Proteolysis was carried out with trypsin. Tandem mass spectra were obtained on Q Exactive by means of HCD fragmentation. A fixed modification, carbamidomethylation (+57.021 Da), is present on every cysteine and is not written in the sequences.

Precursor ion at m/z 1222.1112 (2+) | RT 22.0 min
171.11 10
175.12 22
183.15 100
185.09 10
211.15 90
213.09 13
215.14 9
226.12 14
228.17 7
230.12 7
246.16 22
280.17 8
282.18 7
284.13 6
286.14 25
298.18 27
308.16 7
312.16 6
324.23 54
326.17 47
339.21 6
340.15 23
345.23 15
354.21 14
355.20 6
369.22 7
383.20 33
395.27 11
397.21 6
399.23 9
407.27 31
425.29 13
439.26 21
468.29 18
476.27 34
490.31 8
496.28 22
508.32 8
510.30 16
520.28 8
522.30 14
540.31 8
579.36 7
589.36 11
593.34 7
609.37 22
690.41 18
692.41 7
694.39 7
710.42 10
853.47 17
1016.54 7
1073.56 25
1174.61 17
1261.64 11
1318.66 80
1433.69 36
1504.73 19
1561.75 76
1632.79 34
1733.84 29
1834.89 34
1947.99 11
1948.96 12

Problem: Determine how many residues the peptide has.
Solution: Peptide length = 24 residues.

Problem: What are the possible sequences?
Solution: AVDPILTTAGADGSTGYYTIMVAR (near certain, 99%)

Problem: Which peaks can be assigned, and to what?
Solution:
b2: 171.11
y1: 175.12
int PI-28: 183.15
int DP-28: 185.09
int PI: 211.15
int DP: 213.09
int LT: 215.14
int TAG: 230.12
y2: 246.16
b3: 286.14
int VDP: 312.16
int PIL: 324.23
int DPI: 326.17
y3: 345.23
a4: 355.20
b4: 383.20
int DPIL: 439.26
a5: 468.29
y4: 476.27
b5: 496.28
y5: 589.36
b6: 609.37
y6: 690.41
b7-18: 692.41
b7: 710.42
y7: 853.47
y8: 1016.54
y9: 1073.56
y10: 1174.61
y11: 1261.64
y12: 1318.66
y13: 1433.69
y14: 1504.73
y15: 1561.75
y16: 1632.79
y17: 1733.84
y18: 1834.89
y19: 1947.99

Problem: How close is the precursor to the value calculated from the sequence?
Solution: That is an error of -0.9 ppm, since the calculated m/z is 1222.1123.

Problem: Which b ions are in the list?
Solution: b2, b3, b4, b5, b6 and b7.

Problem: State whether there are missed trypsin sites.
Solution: No, none.